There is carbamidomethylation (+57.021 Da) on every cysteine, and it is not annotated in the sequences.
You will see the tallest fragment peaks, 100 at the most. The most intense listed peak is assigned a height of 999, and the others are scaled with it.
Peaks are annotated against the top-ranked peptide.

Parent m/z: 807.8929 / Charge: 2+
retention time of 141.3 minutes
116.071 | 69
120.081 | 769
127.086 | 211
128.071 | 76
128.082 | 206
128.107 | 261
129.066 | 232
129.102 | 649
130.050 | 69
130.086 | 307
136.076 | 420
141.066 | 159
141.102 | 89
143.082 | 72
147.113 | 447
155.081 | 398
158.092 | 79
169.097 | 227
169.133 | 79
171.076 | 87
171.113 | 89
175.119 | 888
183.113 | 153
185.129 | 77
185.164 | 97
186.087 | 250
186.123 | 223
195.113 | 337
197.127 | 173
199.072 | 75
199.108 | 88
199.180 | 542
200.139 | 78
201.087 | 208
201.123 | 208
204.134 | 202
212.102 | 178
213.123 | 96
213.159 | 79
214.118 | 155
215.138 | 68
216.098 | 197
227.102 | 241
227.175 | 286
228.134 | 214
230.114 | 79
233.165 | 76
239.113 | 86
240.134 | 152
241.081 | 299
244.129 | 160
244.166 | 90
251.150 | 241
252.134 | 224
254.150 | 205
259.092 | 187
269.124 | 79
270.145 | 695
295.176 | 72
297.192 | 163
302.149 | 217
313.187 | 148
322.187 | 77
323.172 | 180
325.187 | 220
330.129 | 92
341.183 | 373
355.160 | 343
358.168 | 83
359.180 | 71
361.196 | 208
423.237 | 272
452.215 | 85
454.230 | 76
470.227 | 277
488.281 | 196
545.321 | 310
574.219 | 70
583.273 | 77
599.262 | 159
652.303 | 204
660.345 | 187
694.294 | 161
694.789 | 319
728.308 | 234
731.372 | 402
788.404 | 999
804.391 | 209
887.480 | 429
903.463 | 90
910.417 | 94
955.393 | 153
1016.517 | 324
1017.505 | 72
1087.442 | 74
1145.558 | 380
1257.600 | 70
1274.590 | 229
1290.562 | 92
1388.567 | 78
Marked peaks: [(128.107, "a1+"), (158.092, "y1-NH3+"), (175.119, "y1+"), (185.129, "a2+"), (186.087, "internal GGA"), (195.113, "b2-H2O+"), (213.123, "b2+"), (228.134, "internal VGA"), (252.134, "b3-H2O+"), (270.145, "b3+"), (313.187, "a4+"), (323.172, "b4-H2O+"), (330.129, "internal AEE"), (341.183, "b4+"), (361.196, "y2+"), (452.215, "b5-H2O+"), (470.227, "b5+"), (545.321, "y4+"), (599.262, "b6+"), (660.345, "y5+"), (728.308, "b7+"), (731.372, "y6+"), (788.404, "y7+"), (887.480, "y8+"), (1016.517, "y9+"), (1145.558, "y10+"), (1274.590, "y11+")]
Sequences that fit: {"(+42.01)-LGGAEEEVGADALWR": "favoured"}
Precursor neutral mass: 1613.771 Da

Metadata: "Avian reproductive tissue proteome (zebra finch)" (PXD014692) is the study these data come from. This one is from Taeniopygia guttata. Experimental condition: run type: fraction series; extract: RIPA buffer protein extract, SDS-PAGE in-gel tryptic digest. The peptides come from proteins digested with trypsin. MS2 spectra: HCD, acquired on Q Exactive.